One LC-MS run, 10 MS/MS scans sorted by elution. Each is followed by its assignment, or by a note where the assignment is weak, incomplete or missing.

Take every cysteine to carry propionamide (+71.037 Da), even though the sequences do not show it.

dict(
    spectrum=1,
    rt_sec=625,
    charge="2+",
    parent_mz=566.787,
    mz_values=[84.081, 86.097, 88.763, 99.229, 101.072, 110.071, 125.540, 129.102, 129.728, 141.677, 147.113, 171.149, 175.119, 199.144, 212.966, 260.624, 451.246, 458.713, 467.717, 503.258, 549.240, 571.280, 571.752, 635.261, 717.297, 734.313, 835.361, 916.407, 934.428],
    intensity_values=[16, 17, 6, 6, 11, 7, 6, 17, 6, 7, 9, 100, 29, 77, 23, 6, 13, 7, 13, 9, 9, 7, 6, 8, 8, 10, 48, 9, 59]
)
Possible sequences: {"VVVTM[+31.9898]EHSAK": 0.90}
Matched intensity: 68%
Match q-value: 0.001
Identified fragments:
171.149  a2
199.144  b2
934.428  y8
835.361  y7
129.102  y1-H2O
84.081  K-NH3 immonium
467.717  y8++
734.313  y6
147.113  y1
571.280  y5
458.713  y8-H2O++
110.071  H immonium

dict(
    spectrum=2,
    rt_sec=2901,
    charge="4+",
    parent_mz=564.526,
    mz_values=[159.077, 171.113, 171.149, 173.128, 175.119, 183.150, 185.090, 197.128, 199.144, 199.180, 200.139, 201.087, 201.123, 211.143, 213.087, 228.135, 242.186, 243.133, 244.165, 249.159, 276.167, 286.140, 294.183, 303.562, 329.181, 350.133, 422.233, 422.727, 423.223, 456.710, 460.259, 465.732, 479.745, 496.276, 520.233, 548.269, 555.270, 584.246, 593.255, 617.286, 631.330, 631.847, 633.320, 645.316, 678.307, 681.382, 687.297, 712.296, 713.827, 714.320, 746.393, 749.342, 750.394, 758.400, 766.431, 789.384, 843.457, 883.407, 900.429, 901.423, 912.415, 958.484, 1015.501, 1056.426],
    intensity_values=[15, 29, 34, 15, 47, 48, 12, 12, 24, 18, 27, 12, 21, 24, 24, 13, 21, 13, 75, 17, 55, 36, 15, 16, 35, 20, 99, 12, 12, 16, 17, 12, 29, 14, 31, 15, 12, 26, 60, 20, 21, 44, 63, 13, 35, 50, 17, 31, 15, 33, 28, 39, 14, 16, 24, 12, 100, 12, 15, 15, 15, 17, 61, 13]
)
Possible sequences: {"VVYGEPIAAGLGTDGTHHW[+3.9949]DR": 0.85}
Matched intensity: 25%
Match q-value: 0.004
Identified fragments:
593.255  y10++
175.119  y1
749.342  y14++
329.181  internal GLGT
678.307  y12++
171.149  a2
584.246  y10-H2O++
199.144  b2
617.286  y4
350.133  internal YGE
758.400  b7
456.710  y7++
912.415  y7
548.269  b5
713.827  y13++
645.316  b6
228.135  internal GLG

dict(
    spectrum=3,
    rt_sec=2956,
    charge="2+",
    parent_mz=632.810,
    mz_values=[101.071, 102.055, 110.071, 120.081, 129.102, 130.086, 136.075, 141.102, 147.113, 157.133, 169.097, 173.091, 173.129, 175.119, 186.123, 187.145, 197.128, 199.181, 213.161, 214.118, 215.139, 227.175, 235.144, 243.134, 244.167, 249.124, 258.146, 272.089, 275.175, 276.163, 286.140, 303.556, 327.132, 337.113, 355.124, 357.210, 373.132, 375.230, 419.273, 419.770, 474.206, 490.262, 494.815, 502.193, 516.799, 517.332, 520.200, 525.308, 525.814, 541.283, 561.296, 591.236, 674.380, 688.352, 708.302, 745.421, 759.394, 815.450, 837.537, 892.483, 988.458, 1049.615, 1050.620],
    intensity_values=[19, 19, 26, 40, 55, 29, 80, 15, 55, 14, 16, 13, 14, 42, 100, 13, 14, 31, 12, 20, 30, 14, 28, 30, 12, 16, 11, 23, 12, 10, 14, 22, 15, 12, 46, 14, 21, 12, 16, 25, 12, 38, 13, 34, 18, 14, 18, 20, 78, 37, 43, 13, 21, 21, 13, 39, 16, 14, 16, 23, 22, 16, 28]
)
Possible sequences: {"[+27.9949]-QDTFALASQQK": 0.90}
Matched intensity: 34%
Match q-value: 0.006
Identified fragments:
129.102  y1-H2O
147.113  y1
355.124  b3-H2O
561.296  y5
120.081  F immonium
745.421  y7
490.262  y4
502.193  b4-H2O
130.086  y1-NH3
272.089  b2
892.483  y8
674.380  y6
373.132  b3
101.071  Q immonium
520.200  b4
591.236  b5
275.175  y2
258.146  y2-NH3

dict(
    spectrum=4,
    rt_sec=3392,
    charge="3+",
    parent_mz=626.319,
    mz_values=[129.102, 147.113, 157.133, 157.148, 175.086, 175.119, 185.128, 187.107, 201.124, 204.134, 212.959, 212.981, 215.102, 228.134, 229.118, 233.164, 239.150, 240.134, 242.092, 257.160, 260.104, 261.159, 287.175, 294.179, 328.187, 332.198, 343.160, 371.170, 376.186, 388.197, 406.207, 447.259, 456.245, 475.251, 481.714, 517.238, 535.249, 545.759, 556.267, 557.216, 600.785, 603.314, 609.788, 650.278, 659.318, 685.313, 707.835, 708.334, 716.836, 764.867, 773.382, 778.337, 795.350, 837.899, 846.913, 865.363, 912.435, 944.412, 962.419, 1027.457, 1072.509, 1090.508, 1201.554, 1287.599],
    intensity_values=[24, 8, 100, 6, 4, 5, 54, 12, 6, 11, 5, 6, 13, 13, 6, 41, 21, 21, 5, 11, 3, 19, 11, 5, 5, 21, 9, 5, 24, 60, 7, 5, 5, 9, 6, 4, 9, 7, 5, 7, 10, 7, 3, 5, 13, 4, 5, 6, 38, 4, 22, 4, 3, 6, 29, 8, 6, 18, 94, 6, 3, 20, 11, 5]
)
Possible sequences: {"ALFLDVQKPSQDEW[+15.9949]GK": 0.90}
Matched intensity: 86%
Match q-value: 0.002
Identified fragments:
157.133  a2
962.419  y8
388.197  y3-H2O
185.128  b2
233.164  internal LF-CO
716.836  y12++
846.913  y14++
129.102  y1-H2O
376.186  internal FLD
773.382  y13++
332.198  b3
1090.508  y9
261.159  internal LF
944.412  y8-H2O
215.102  internal DV
228.134  internal VQ
659.318  y11++
187.107  y2-NH3
204.134  y2
257.160  internal QK
1201.554  y10-NH3
600.785  y10-H2O++
535.249  y4
343.160  internal DVQ
475.251  internal FLDV
147.113  y1
865.363  y7
406.207  y3
545.759  y9++
557.216  internal PSQDE
837.899  y14-H2O++
229.118  internal LD
201.124  internal LD-CO
708.334  y12-H2O++ iso1
481.714  y8++
650.278  y5
456.245  internal LDVQ
328.187  internal LDV
707.835  y12-H2O++
517.238  y4-H2O
764.867  y13-NH3++
778.337  y6
260.104  internal W[+15.9949]G
609.788  y10++
1072.509  y9-H2O

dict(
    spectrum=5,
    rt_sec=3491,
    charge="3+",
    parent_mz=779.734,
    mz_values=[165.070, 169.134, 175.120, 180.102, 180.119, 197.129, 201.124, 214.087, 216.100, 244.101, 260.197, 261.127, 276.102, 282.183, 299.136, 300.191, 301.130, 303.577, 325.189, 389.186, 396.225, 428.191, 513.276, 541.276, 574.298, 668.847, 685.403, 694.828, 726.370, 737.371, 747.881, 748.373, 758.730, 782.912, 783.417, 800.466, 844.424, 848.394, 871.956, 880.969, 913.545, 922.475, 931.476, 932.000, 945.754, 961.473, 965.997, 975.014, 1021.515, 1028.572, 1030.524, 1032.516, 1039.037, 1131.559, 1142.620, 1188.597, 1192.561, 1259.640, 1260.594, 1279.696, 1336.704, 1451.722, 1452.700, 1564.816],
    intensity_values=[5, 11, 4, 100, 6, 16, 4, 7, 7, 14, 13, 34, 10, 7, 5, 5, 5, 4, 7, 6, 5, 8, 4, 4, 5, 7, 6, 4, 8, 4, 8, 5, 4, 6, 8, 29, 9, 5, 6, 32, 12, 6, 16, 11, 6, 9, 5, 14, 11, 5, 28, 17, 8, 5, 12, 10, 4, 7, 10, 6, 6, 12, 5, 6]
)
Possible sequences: {"LM[+15.9949]QSTPVIDGHNDLPW[+15.9949]QLLK": 0.65, "LM[+15.9949]QSTPVIDGHNDLP[+15.9949]WQLLK": 0.05}
Too few site-determining ions to place the modification firmly.
Identified fragments for the leading candidate:
261.127  b2
880.969  y15++
800.466  y6
1030.524  y18-NH3++
197.129  b2-CH4SO
931.476  y16++
975.014  y17++
260.197  y2
1142.620  y9
913.545  y7
1451.722  y12
276.102  internal M[+15.9949]Q
783.417  y13++ iso1
428.191  internal PW[+15.9949]Q
1039.037  y18++
726.370  y12++
216.100  internal QS
668.847  y11++
325.189  b3-CH4SO
389.186  b3
871.956  y15-H2O++
922.475  y16-H2O++
782.912  y13++
1336.704  y11
1564.816  y13
1279.696  y10
1028.572  y8
965.997  y17-H2O++
541.276  internal LPW[+15.9949]Q

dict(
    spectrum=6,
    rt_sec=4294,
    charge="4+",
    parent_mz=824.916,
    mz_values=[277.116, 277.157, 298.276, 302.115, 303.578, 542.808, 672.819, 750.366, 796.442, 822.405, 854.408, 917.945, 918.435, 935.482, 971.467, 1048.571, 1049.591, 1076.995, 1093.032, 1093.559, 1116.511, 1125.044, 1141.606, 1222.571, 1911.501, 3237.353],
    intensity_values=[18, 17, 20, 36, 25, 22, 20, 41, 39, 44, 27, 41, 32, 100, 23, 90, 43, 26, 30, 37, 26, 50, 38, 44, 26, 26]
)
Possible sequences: {"TGGGEHAVLLLPGM[+15.9949]LGSGETDFGPQIENLN[+0.9840]KK": 0.20, "TGGGEHAVLLLPGM[+15.9949]LGSGETDFGPQIEN[+0.9840]LNKK": 0.20, "TGGGEHAVLLLPGM[+15.9949]LGSGETDFGPQ[+0.9840]IENLNKK": 0.10}
Too few site-determining ions to place the modification firmly.
Identified fragments for the leading candidate:
935.482  b10
1048.571  b11
1125.044  y21++
822.405  b9
750.366  y21+++
917.945  y17++
1141.606  y10
302.115  internal PGM[+15.9949]
1093.032  y21-CH4SO++
1116.511  y21-NH3++
542.808  y9++

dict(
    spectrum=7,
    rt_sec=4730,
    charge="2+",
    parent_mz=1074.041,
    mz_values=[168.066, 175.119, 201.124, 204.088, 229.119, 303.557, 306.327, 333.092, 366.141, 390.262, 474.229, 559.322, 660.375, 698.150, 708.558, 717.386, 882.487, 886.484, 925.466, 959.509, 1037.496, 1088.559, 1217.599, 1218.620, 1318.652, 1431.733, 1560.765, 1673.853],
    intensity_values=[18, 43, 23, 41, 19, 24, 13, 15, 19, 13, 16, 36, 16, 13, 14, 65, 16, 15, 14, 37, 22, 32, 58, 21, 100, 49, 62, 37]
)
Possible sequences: {"VESSALELTEEELGTAE[+14.0157]AVR": 0.85}
Matched intensity: 68%
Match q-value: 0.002
Identified fragments:
1318.652  y12
717.386  y7
1560.765  y14
1217.599  y11
1431.733  y13
175.119  y1
1673.853  y15
959.509  y9
559.322  y5
1088.559  y10
201.124  a2
229.119  b2
660.375  y6

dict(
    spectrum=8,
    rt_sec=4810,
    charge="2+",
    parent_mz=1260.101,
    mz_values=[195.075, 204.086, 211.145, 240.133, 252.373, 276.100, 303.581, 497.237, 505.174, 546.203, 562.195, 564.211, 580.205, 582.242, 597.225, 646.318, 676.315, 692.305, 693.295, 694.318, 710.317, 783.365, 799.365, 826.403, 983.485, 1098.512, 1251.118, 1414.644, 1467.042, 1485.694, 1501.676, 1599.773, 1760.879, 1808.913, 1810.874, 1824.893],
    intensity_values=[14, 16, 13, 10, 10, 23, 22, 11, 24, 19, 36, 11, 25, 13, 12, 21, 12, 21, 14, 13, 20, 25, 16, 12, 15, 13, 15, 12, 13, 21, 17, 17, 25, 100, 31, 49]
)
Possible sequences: {"QM[+15.9949]YTGIPIIAANMDTVGTFEMAK at M+1": 0.90}
Matched intensity: 45%
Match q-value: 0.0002
Identified fragments:
1808.913  y17
783.365  y7
580.205  b5-NH3
276.100  b2
646.318  b6-CH4SO
1485.694  y14
692.305  b6-H2O
710.317  b6
983.485  y9
693.295  b6-NH3
1098.512  y10
211.145  internal IP
1414.644  y13
597.225  b5

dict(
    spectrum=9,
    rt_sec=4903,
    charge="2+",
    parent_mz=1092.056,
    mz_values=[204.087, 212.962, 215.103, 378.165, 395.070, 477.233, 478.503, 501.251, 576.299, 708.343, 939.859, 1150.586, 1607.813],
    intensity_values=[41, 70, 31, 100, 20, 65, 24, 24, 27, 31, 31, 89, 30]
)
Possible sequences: {"DVYVVTDQIPVFVTMSQKN": 0.90}
Matched intensity: 64%
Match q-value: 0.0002
Termini: one end was not made by the enzyme
Identified fragments:
378.165  b3
1150.586  y10
477.233  b4
215.103  b2
708.343  y6
1607.813  y14
576.299  b5

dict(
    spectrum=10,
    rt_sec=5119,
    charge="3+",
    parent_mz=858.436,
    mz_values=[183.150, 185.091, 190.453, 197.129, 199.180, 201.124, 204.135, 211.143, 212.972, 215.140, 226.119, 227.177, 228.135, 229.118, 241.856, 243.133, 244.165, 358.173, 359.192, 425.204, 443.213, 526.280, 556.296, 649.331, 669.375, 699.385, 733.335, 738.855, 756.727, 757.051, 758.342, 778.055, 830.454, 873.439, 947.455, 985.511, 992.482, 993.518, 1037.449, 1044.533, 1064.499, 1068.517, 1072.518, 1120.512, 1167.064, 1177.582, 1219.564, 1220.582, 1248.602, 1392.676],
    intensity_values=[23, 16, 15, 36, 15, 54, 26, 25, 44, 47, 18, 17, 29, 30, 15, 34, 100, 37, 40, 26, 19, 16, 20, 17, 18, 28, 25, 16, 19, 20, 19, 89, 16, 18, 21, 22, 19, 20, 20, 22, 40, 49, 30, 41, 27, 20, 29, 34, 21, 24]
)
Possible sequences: {"ELEALIQNLDNVVEDCMLVDPK at M+2": 0.80}
Identified fragments:
244.165  y2
215.140  a2
359.192  y3
243.133  b2
1219.564  y10
425.204  b4-H2O
556.296  b5
443.213  b4
669.375  b6

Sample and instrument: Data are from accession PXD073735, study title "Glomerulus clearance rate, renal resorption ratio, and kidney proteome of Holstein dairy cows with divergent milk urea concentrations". The analysed material came from Bos taurus. Recorded for this sample: strain: German Holstein; material: kidney cortex and medulla; medium: total mixed ration, 15% crude protein. The enzyme used for digestion was trypsin. Acquisition instrument: Q Exactive HF.